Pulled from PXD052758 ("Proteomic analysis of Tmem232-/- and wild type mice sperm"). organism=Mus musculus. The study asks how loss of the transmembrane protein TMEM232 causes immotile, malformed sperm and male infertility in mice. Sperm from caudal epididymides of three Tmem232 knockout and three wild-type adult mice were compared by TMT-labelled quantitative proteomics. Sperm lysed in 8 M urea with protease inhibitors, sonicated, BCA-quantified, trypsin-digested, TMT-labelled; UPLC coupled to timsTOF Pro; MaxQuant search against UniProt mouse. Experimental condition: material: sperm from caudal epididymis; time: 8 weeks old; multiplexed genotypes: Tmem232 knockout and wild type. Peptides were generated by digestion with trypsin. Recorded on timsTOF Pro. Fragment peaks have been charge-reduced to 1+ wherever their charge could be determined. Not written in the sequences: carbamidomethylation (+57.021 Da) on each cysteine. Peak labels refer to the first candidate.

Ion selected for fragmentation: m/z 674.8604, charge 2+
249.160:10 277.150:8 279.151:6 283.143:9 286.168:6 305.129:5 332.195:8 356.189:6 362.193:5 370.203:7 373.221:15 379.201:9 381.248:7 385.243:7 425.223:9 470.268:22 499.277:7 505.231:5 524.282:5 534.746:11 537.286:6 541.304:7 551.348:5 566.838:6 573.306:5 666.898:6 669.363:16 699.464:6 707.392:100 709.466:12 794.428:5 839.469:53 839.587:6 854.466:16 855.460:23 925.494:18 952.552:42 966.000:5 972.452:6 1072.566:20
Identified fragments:
| m/z | ion |
|---|---|
| 707.392 | y6+ |
| 854.466 | y7+ +F |
| 925.494 | y8+ +A |
| 1072.566 | y9+ +F |
| 277.150 | b2+ +IY |
| 249.160 | a2+ |
Top hit: IYFAFPLANHR (very likely, 90%)
Mods: none
Molecular formula: C66H93N17O14
Calculated mass: 1347.7088 Da
Precursor error: -1.9 ppm
Share of listed intensity explained: 32%
Cleavages seen: 4 of 10
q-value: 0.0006